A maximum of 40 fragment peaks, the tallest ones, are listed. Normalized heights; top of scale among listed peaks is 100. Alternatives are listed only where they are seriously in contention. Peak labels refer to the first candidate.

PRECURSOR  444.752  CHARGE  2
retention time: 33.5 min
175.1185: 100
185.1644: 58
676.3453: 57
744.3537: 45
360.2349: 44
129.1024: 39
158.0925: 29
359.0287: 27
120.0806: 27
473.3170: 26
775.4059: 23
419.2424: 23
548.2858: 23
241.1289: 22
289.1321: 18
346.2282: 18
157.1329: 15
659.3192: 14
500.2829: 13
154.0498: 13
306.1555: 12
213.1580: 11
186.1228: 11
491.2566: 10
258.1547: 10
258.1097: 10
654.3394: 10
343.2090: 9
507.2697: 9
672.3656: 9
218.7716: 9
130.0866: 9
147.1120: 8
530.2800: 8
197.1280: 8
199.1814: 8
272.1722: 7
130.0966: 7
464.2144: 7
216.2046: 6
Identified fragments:
ion	m/z
y1-NH3	158.0925
y1	175.1185
a2	185.1644
b2	213.1580
internal QE	258.1097
y2-NH3	289.1321
y2	306.1555
y3	419.2424
y4-H2O	530.2800
y4	548.2858
y5-NH3	659.3192
y5	676.3453
y6	775.4059
Potential peptides:
1. IVQELMR, probability 0.99
Molecular formula: C38H69N11O11S
Explained intensity: 48%
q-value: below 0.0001
Observed mass: 887.489 Da
Stretches of unproven order: none
Probably mixed in: TRIEEDLLGKR/3 at m/z 443.92, with b2 258.1547, y3 360.2349, y4 473.3170, b4 500.2829, b6 744.3537

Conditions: The study's record names Candida albicans and Proteus mirabilis HI4320. The proteins had been digested by trypsin. Instrument of acquisition: Q Exactive HF.